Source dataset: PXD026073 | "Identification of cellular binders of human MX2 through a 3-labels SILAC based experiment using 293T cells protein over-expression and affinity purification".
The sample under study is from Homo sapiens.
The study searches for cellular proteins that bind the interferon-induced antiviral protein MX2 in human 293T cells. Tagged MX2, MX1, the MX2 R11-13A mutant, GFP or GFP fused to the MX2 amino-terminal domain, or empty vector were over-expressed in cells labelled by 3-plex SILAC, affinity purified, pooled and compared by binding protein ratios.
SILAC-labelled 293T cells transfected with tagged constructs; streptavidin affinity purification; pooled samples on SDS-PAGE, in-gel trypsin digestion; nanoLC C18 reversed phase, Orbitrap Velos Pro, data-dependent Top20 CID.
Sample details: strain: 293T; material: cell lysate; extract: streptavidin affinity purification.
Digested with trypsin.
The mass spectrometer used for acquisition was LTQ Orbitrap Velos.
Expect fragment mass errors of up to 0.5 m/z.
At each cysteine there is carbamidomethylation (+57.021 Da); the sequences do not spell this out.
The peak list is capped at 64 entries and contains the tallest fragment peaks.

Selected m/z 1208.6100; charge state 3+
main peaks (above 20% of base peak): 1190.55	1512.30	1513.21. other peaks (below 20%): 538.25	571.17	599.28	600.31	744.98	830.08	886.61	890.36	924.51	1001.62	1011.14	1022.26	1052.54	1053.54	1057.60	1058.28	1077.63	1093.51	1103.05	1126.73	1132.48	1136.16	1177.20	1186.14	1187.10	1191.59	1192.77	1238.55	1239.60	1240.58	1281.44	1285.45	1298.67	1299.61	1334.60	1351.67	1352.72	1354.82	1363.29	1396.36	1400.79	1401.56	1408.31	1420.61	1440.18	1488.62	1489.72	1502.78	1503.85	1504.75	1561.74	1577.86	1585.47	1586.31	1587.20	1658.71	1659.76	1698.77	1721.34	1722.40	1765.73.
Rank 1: LNSHFPSNESSVSSFTEIGIHLNAYFLETSK[+6.0201]R[+6.0201] [90%]
Modifications: a heavy SILAC label on K31 and a heavy SILAC label on R32 | Molecular formula: C149[13C]12H243N43O52 | Error: -0.4 ppm | Intensity explained: 10% | Bond coverage: 7 of 31 | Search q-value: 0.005 | Source protein: Interferon-induced GTP-binding protein Mx2 (MX2, P20592) | Location: 609-640 | Organism: Homo sapiens
Peak annotations: b5 at 599.28 | b5 isotope at 600.31 | b19^2+ at 1011.14 | y9 at 1126.73 | b21^2+ at 1136.16 | b26^2+ at 1440.18 | b27-NH3^2+ at 1488.62 | y30^2+ at 1698.77 | b31^2+ at 1722.40